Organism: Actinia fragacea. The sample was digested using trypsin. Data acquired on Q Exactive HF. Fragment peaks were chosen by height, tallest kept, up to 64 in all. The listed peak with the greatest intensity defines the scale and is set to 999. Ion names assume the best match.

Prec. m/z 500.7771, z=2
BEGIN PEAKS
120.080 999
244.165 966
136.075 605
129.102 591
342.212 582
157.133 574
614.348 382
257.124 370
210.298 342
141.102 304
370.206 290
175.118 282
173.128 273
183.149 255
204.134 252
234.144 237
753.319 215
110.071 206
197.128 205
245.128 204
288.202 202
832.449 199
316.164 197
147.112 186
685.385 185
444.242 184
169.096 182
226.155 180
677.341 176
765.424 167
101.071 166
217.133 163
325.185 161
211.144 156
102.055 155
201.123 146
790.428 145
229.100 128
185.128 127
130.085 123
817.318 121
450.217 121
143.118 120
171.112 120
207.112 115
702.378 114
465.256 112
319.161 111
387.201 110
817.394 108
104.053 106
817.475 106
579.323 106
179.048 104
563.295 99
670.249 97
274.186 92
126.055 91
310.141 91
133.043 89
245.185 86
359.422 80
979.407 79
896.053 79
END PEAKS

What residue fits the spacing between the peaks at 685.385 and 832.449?
Gap of 147.064 observed, consistent with residue mass 147.068 for phenylalanine (F).

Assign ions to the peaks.
120.080 is imm(F), 129.102 is y1-18, 614.348 is y6, 141.102 is a2, 204.134 is y2, 832.449 is y8, 316.164 is b3, 147.112 is y1, 685.385 is y7, 169.096 is b2, 130.085 is y1-17, 465.256 is y9^2+, 319.161 is y3, 387.201 is b4

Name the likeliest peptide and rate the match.
APFAPVVDGK, 0.99

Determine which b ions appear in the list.
b2, b3 and b4.

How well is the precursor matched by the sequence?
That is an error of +0.7 ppm, since the calculated m/z is 500.7767.

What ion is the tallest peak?
Identity of m/z 120.080: imm(F) - the immonium ion of phenylalanine.

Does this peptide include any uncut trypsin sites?
None.